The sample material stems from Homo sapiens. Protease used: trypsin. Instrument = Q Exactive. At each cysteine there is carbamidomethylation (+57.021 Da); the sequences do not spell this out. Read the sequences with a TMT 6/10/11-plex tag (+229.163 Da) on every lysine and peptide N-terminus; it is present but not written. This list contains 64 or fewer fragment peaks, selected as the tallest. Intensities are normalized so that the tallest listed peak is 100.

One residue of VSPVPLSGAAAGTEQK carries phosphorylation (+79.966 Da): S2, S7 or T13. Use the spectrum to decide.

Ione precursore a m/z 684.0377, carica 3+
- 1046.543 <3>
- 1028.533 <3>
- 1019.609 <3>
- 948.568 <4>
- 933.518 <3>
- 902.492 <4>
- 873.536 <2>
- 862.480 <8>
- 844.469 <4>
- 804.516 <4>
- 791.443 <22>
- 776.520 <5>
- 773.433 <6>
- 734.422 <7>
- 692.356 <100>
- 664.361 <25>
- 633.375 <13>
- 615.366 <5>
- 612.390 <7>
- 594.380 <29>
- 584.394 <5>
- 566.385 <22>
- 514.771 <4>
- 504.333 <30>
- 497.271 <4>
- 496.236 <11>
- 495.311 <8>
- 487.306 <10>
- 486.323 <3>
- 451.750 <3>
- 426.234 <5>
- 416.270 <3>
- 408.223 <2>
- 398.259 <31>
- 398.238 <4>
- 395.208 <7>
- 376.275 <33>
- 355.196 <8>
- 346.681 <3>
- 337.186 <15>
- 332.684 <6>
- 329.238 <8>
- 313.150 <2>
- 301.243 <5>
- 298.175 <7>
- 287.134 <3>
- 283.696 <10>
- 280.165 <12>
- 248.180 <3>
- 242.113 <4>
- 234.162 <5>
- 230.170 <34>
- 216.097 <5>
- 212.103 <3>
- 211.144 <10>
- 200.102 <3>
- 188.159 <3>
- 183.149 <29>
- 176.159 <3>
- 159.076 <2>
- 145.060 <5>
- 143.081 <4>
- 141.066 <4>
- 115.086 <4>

The modified site is S2, giving VS(ph)PVPLSGAAAGTEQK. What is seen for b2 at 496.236, b4 at 692.356 and b6 at 902.492 fits S2 and does not fit S7. Looking at b2 at 496.236, b4 at 692.356 and y5 at 791.443, the match is with S2, not with T13.

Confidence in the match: firm, 99%
Fragment ions: internal AA-CO at 115.086; internal GT-H2O at 141.066; internal AA at 143.081; internal SG at 145.060; internal GT at 159.076; internal PL-CO at 183.149; internal GAA at 200.102; internal PL at 211.144; internal SGA at 216.097; cleaved tag at 230.170; internal PLS-H2O at 280.165; internal SGAA at 287.134; internal PLS at 298.175; a1 at 301.243; b1 at 329.238; internal PLSG at 355.196; y1 at 376.275; b2-H3PO4 at 398.259; internal PLSGA at 426.234; y2-H2O at 486.323; y2-NH3 at 487.306; b3-H3PO4 at 495.311; b2 at 496.236; internal PLSGAA at 497.271; y2 at 504.333; b4-H3PO4 at 594.380; y3-H2O at 615.366; y3 at 633.375; a4 at 664.361; b4 at 692.356; y4 at 734.422; y5-H2O at 773.433; y5 at 791.443; b6-H3PO4 at 804.516; y6-H2O at 844.469; y6 at 862.480; b6 at 902.492; y7 at 933.518; b8-H3PO4 at 948.568; b9-H3PO4 at 1019.609; b8-H2O at 1028.533; b8 at 1046.543